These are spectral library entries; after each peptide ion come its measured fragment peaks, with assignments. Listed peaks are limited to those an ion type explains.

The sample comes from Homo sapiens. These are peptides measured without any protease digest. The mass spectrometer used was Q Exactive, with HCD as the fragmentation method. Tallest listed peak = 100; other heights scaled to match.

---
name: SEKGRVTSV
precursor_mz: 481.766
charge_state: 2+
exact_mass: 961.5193
mz: [72.08,74.06,84.05,84.08,102.06,118.09,189.09,201.12,205.12,217.08,306.17,365.22,370.71,373.73,379.71,414.22,423.23,429.25,438.25,472.76,558.30,618.36,629.38,657.37,740.40,746.45,758.42]
intensity: [43,11,10,26,14,19,75,5,29,45,6,20,6,100,14,10,21,13,12,28,6,100,9,7,9,84,13]
annotation: ["immonium V","immonium T","immonium E-H2O","immonium K-NH3","immonium E","y1","a2","VT internal","y2","b2","y3","y7-NH3++","b7-H2O++","y7++","b7++","b8-H2O++","b8++","y8-H2O++","y8++","precursor-H2O++","b5","y6","a6","b6","b7-H2O","y7","b7"]
ID confidence: 99%

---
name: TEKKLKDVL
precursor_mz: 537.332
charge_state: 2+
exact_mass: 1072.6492
mz: [84.04,84.08,86.10,102.06,132.10,203.10,231.10,231.17,413.24,422.29,462.78,471.79,474.30,477.81,528.33,528.82,587.38,600.38,715.47,728.47,843.58]
intensity: [19,48,80,16,38,42,38,16,12,41,9,100,12,8,26,10,15,11,29,8,28]
annotation: ["immonium E-H2O","immonium K-NH3","immonium L/I","immonium E","y1","a2","b2","y2","b7-H2O++","y7++","b8-H2O++","b8++","y4","y8-H2O++","precursor-H2O++","precursor-NH3++","y5","b5","y6","b6","y7"]
ID confidence: 99%

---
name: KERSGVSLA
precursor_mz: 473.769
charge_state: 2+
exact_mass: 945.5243
mz: [72.08,84.08,86.10,90.06,173.13,201.12,203.14,240.13,290.17,329.19,363.70,364.19,372.70,414.24,420.24,429.25,464.76,465.26,558.29,629.37,640.34,657.37,689.40,716.40,726.39,744.40,818.44,829.49,857.48]
intensity: [17,30,100,22,24,30,32,2,5,10,13,15,36,5,35,91,12,22,2,12,5,35,7,2,46,34,13,5,10]
annotation: ["immonium V","immonium K-NH3","immonium L/I","y1","SL-CO internal","SL internal","y2","b2-H2O","y3","b6++","b7-H2O++","b7-NH3++","b7++","b3","b8-H2O++","b8++","precursor-H2O++","precursor-NH3++","b5","a6","b6-NH3","b6","y7","a7","b7-H2O","b7","y8","a8","b8"]
ID confidence: 99%

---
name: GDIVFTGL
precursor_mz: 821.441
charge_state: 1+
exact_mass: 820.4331
mz: [72.08,86.10,120.08,132.10,159.08,185.16,189.12,213.16,219.15,221.13,247.14,249.12,258.14,286.14,288.13,290.17,306.15,348.19,357.21,385.21,405.21,437.24,504.28,518.30,532.28,605.33,615.31,633.32,803.43]
intensity: [12,62,12,4,5,4,8,9,4,12,10,39,11,100,8,20,5,8,18,49,16,25,16,9,14,9,8,9,5]
annotation: ["immonium V","immonium L/I","immonium F","y1","TG internal","IV-CO internal","y2","IV internal","VF-CO internal","FT-CO internal","VF internal","FT internal","a3","b3","FTG-H2O internal","y3","FTG internal","VFT internal","a4","b4","VFTG internal","y4","a5","y5-H2O","b5","a6","b6-H2O","b6","precursor-H2O"]
ID confidence: 99%